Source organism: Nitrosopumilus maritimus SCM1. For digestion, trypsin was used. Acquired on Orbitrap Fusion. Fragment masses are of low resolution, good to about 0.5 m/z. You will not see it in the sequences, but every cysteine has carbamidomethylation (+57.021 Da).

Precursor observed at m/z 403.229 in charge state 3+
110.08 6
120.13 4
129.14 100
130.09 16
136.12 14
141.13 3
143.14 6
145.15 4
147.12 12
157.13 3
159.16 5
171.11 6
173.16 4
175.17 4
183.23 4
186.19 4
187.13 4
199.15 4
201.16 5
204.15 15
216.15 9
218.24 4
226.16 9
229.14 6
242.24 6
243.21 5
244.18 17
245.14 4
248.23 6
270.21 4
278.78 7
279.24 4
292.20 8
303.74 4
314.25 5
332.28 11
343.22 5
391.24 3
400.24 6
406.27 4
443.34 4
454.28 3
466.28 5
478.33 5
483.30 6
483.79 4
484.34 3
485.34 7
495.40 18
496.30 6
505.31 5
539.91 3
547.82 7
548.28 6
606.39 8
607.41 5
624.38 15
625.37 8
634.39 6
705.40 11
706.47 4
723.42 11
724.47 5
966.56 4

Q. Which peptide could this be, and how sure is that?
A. LKNEVEYKGK (high)

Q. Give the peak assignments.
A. {"y1-18": 129.14, "immonium Y": 136.12, "y1": 147.12, "y2-18": 186.19, "y2-17": 187.13, "y2": 204.15, "b2": 242.24, "y4(2+)": 248.23, "y3-18": 314.25, "y3": 332.28, "y4-17": 478.33, "y8(2+)": 483.79, "b4": 485.34, "y4": 495.40, "y4 M+1": 496.30, "y9(2+)": 547.82, "y5-18": 606.39, "y5": 624.38, "y5 M+1": 625.37, "y6-18": 705.40, "y6": 723.42, "y6 M+1": 724.47, "y8": 966.56}

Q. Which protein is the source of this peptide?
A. Like-Sm ribonucleoprotein core (Nmar_0086, A9A125), residues 26 to 35.

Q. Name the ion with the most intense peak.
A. That's y1-18 at m/z 129.14, in other words the last residue (K), charge 1+ after loss of water.

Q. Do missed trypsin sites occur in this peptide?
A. The missed-cleavage count is 2, with no cut after K2 and K8.